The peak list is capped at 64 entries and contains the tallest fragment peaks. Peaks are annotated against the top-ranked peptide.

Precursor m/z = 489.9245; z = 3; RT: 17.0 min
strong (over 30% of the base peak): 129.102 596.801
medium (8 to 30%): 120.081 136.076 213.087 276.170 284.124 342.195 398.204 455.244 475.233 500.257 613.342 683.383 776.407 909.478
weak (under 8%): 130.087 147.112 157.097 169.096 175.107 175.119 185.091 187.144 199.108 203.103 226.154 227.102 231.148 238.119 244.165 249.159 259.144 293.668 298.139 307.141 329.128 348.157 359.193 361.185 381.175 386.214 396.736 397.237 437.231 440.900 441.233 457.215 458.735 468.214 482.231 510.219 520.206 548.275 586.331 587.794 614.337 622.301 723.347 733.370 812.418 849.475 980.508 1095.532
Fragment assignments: 120.08 Imm-F, 175.12 y1, 259.14 b2-17, 276.17 b2, 284.12 int. PDA, 293.67 y5^2, 298.14 int. APE, 342.20 y6^2, 361.19 y3, 381.18 int. PDAP, 398.20 y7-17^2, 440.90 y12^3, 441.23 y12^3 M+1, 455.24 y8^2, 510.22 int. PDAPE, 548.28 y10^2, 586.33 y5, 587.79 y11-18^2, 596.80 y11^2, 683.38 y6, 812.42 y7, 909.48 y8, 980.51 y9, 1095.53 y10
Interpretation: FKPDAPEPPKADR (near certain)
PTMs: none; Chemical formula: C66H102N18O20; Monoisotopic mass: 1466.7518 Da; Precursor mass error: -0.1 ppm; Matched intensity: 46%; Cleavages seen: 10 of 12; Species: Psylliodes chrysocephalus; Measured neutral mass: 1466.752 Da
Another precursor seems to contribute: M[+15.9949]EKDPQTFPAC[+57.0215]K, 3+, precursor 489.89. Ions: 147.11 y1, 307.14 y2, 475.23 y4, 520.21 b4, 622.30 y5, 723.35 y6

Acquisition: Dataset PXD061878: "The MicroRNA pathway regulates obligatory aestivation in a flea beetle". Sample species: Psylliodes chrysocephalus. The digest was prepared with trypsin. Instrument: Q Exactive (fragmentation by HCD).